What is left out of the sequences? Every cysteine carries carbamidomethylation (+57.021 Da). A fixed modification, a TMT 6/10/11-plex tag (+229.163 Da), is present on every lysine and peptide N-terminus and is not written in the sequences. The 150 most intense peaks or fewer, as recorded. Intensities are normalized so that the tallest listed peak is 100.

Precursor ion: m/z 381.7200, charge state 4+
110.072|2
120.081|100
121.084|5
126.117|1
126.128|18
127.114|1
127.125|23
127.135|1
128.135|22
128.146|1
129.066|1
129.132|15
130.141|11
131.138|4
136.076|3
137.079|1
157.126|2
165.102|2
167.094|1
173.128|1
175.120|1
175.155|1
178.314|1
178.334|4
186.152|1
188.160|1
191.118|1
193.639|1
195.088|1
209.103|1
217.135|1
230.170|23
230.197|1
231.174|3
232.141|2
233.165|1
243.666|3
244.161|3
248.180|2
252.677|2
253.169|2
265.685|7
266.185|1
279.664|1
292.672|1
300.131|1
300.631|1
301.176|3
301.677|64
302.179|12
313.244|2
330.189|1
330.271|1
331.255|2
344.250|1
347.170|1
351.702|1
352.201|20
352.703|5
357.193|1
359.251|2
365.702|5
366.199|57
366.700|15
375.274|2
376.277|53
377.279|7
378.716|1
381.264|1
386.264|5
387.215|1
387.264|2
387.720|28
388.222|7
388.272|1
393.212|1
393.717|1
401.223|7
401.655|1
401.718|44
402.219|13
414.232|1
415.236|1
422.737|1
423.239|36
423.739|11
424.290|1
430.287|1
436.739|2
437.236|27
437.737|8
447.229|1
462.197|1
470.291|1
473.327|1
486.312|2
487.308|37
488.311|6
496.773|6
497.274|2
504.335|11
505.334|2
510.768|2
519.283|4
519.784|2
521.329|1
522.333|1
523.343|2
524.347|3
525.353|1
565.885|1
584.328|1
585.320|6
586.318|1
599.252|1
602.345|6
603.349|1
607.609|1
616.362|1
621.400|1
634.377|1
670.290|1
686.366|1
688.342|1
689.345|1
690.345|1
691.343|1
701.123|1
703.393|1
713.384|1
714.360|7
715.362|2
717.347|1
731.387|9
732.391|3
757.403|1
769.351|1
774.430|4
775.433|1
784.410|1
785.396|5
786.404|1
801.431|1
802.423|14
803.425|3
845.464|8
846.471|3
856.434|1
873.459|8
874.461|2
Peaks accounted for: 120.081 (imm. F); 301.677 (b3++); 366.199 (b4++); 376.277 (y1+); 401.718 (b5++); 487.308 (y2-NH3+); 437.236 (b6++); 230.170 (cleaved tag); 127.125 (reporter ion); 128.135 (reporter ion); 126.128 (reporter ion); 366.700 (b4++ M+1); 129.132 (reporter ion); 802.423 (b5+); 402.219 (b5++ M+1); 302.179 (b3++ M+1); 130.141 (reporter ion); 504.335 (y2+); 731.387 (b4+); 873.459 (b6+); 845.464 (a6+); 437.737 (b6++ M+1); 377.279 (y1+ M+1); 714.360 (b4-NH3+); 585.320 (b3-NH3+); 602.345 (b3+); 488.311 (y2-NH3+ M+1); 121.084 (imm. F M+1); 785.396 (b5-NH3+); 519.283 (y7++); 131.138 (reporter ion); 774.430 (a5+); 803.425 (b5+ M+1); 244.161 (b2++); 732.391 (b4+ M+1); 846.471 (a6+ M+1); 231.174 (cleaved tag M+1); 510.768 (b7++); 874.461 (b6+ M+1); 715.362 (b4-NH3+ M+1); 505.334 (y2+ M+1); 519.784 (y7++ M+1); 359.251 (y1-NH3+); 786.404 (b5-NH3+ M+1); 703.393 (a4+); 603.349 (b3+ M+1); 292.672 (b3-H2O++); 856.434 (b6-NH3+); 775.433 (a5+ M+1); 357.193 (b4-H2O++); 126.117 (reporter ion); 586.318 (b3-NH3+ M+1); 347.170 (internal AFQ); 193.639 (b1++); 713.384 (b4-H2O+); 584.328 (b3-H2O+); 127.135 (reporter ion); 784.410 (b5-H2O+); 470.291 (b2-NH3+); 634.377 (y3-NH3+)
Possible sequences:
- RTDEAAFQK 0.99
Modified residues: only the fixed ones
Calculated monoisotopic mass: 1522.8509 Da
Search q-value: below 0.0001
Protein: Protein S100-A4 (S100A4, P26447)
Location: 49-57
Protein's organism: Homo sapiens
Order not shown by the fragments: none

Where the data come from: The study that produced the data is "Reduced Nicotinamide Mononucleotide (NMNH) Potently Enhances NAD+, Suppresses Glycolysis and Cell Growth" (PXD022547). Taxon: Homo sapiens. Enzyme used for proteolysis: trypsin. Fragmentation was carried out by HCD, with Orbitrap Fusion Lumos as the instrument.